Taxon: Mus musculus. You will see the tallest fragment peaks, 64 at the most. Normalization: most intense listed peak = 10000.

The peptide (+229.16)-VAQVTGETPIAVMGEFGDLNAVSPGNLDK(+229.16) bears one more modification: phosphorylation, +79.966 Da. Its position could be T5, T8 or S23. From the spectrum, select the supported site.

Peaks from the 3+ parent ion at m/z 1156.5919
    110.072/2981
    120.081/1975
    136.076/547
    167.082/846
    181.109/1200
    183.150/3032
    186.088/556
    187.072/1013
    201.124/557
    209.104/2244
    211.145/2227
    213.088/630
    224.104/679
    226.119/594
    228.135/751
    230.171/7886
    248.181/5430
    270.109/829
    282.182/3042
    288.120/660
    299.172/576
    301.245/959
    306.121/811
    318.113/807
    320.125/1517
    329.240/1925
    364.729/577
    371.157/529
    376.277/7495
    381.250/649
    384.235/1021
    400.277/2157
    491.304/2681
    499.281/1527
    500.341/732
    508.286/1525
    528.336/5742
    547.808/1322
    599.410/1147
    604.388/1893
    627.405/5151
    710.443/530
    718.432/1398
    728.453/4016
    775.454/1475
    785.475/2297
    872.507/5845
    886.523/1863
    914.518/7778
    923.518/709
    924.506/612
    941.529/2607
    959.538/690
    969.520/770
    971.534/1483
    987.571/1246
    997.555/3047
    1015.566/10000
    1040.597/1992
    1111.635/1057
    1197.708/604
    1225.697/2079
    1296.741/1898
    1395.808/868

The modification lies on S23, hence (+229.16)-VAQVTGETPIAVMGEFGDLNAVS(+79.97)PGNLDK(+229.16). Supporting ion data: b8 at 1015.566, b11 at 1296.741 and b12 at 1395.808. Fit: S23, not T8. Agreement with b5 at 728.453, b7 at 914.518 and b8 at 1015.566 is found for S23 but not for T5.

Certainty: almost certain
Peak assignments:
  1015.566 b8
  230.171 tag ion
  914.518 b7
  376.277 y1
  872.507 y6
  528.336 b3
  627.405 b4
  728.453 b5
  997.555 b8-H2O
  282.182 int PIA
  183.150 int PI-CO
  491.304 y2
  941.529 y7-H3PO4
  785.475 b6
  211.145 int PI
  400.277 b2
  1225.697 b10
  1040.597 y8-H3PO4
  120.081 F immonium
  329.240 b1
  1296.741 b11
  604.388 y3
  886.523 a7
  320.125 int FGD
  775.454 y5
  718.432 y4
  987.571 a8
  599.410 a4
  1111.635 y9-H3PO4
  187.072 int GE
  301.245 a1
  1395.808 b12
  270.109 int TGE-H2O
  318.113 int MGE
  228.135 int QV
  500.341 a3
  288.120 int TGE
  381.250 int PIAV
  1197.708 a10
  299.172 int AQV
  201.124 int VT
  186.088 int NA
  710.443 b5-H2O